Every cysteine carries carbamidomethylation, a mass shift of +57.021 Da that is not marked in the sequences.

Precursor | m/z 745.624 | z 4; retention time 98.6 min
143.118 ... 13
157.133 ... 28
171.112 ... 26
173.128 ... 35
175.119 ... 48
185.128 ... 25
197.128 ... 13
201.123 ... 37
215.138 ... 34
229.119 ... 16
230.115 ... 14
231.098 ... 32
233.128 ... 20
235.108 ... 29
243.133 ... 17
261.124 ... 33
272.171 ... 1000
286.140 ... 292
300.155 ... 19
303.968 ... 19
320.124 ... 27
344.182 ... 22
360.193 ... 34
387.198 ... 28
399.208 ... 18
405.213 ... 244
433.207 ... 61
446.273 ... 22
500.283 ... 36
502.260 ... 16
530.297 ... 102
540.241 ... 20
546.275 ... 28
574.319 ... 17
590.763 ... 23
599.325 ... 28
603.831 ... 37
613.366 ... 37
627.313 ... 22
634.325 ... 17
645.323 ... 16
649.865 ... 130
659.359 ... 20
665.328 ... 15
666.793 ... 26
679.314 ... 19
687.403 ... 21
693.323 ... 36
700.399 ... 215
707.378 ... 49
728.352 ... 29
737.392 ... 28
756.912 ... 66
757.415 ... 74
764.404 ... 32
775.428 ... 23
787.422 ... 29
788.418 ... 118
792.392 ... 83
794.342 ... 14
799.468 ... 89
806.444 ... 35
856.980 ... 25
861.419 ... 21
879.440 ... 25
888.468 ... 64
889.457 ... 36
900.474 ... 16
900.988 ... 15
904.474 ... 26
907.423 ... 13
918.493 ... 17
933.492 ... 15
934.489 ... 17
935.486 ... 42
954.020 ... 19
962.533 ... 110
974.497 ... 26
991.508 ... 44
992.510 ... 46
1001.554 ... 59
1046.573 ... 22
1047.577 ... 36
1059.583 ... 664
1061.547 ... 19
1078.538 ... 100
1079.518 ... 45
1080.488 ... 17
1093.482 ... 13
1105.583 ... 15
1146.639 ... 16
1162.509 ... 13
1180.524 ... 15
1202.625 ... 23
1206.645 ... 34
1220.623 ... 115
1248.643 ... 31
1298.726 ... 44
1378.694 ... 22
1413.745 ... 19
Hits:
  IAQNDHDLGDTSTVVDPSIITQLFSHR (prob. 90%)
Modifications: none; Chemical formula: C128H203N37O45; Calculated mass: 2978.4734 Da; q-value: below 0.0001
Ions assigned: 157.133 = a2; 175.119 = y1; 185.128 = b2; 399.208 = y3; 540.241 = b10²⁺; 546.275 = y4; 590.763 = b11²⁺; 649.865 = y11²⁺; 659.359 = y5; 679.314 = b6; 707.378 = y12²⁺; 756.912 = y13²⁺; 757.415 = y13²⁺ M+1; 787.422 = y6; 794.342 = b7; 806.444 = y14²⁺; 856.980 = y15²⁺; 888.468 = y7; 900.474 = y16²⁺; 907.423 = b8; 1001.554 = y8; 1162.509 = b11-H2O; 1180.524 = b11; 1298.726 = y11; 1413.745 = y12
Another precursor seems to contribute: LGDFPYVSILDPR/2 at m/z 746.40, with 171.112 = b2; 272.171 = y2; 286.140 = b3; 387.198 = y3; 433.207 = b4; 500.283 = y4; 613.366 = y5; 693.323 = b6; 700.399 = y6; 792.392 = b7; 799.468 = y7; 962.533 = y8; 992.510 = b9; 1059.583 = y9; 1206.645 = y10; 1220.623 = b11; 1378.694 = y12

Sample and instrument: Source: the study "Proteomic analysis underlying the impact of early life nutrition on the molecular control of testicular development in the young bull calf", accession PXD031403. organism=Bos taurus. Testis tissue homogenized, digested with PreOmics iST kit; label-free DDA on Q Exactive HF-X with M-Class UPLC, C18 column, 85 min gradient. Sample details: material: testes parenchyma. The enzyme used for digestion was trypsin. Precursor fragmentation: HCD.